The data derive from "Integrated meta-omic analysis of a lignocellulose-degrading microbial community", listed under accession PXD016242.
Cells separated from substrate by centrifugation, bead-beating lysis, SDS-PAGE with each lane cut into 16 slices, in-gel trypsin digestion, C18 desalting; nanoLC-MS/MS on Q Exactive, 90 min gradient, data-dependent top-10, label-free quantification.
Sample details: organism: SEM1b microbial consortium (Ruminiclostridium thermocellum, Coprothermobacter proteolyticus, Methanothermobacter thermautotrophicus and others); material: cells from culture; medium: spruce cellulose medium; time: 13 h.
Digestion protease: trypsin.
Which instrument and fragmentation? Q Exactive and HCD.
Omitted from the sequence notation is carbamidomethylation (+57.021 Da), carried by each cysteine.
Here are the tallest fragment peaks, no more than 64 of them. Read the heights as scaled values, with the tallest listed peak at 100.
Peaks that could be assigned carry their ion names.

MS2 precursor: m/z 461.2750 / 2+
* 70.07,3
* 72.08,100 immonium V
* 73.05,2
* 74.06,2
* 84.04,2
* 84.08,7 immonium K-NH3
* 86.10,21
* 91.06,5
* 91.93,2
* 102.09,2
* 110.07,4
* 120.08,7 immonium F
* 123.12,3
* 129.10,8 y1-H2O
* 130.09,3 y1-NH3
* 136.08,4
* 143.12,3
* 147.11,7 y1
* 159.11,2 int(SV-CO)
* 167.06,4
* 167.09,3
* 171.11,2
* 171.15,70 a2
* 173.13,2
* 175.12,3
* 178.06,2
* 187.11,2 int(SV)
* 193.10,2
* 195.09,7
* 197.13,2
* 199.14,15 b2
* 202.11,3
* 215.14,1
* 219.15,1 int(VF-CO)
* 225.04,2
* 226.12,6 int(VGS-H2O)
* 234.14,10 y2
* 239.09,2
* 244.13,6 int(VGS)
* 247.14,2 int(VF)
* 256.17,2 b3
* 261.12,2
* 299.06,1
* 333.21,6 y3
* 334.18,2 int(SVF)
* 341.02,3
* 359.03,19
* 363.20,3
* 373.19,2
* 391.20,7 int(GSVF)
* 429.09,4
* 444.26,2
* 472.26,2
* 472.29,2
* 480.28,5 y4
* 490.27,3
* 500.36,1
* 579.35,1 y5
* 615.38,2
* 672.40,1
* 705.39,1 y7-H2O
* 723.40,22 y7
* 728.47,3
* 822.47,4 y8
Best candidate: VVGSVFVSK
Estimated probability: 0.99
Modifications: none | Formula: C43H72N10O12 | Share of listed intensity explained: 68% | Backbone bonds with an ion: 8 of 8 | Protein match: Copper amine oxidase-like domain-containing protein (Cthe_2424, A3DI47) | Protein's organism: Acetivibrio thermocellus | Order not fixed by the main ion series: none